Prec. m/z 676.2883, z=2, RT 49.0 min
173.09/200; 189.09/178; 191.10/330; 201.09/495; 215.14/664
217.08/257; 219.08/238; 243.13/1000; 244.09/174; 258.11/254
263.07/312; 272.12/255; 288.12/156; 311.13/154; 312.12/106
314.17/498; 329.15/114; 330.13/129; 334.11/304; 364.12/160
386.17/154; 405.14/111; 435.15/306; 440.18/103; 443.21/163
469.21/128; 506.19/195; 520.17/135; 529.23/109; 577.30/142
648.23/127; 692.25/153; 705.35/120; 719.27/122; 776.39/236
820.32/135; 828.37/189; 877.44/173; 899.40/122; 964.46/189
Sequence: LEAEAGAGEAM[Oxidation]DTA
P(correct): 90%
Alternative assignments: none
Mods: oxidation on M11
Molecular formula: C53H86N14O25S
Calculated monoisotopic mass: 1350.5609 Da
Precursor mass error: +0.8 ppm
From protein: TATA-binding protein interacting (TIP20) domain-containing protein (CHLRE_03g177053v5, A0A2K3DXH4)
Species: Chlamydomonas reinhardtii
Residues whose order the peaks leave open: L1-E2, A5-E9, M11-D12, T13-A14
Peak labels: y2 = 191.10, b2 = 243.13, b3 = 314.17, b4 = 443.21, b9 = 828.37, b10 = 899.40, y2-H2O = 173.09, y3-H2O = 288.12, y4-H2O = 435.15, y5-H2O = 506.19, y7-H2O = 692.25, y9-H2O = 820.32, a2 = 215.14, int(DT-CO) = 189.09, int(EA) = 201.09, int(DT) = 217.08, int(AM[Oxidation]) = 219.08, int(EAG) = 258.11, int(M[Oxidation]D) = 263.07, int(AEA) = 272.12, int(EAE-H2O) = 312.12, int(AEAG) = 329.15, int(EAE) = 330.13, int(AM[Oxidation]D) = 334.11, int(M[Oxidation]DT) = 364.12, int(GEAM[Oxidation]) = 405.14

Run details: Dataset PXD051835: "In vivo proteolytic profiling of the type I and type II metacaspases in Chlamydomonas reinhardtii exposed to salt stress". The sample material stems from Chlamydomonas reinhardtii. The proteins underwent trypsin digestion. The peptides were measured on Q Exactive HF.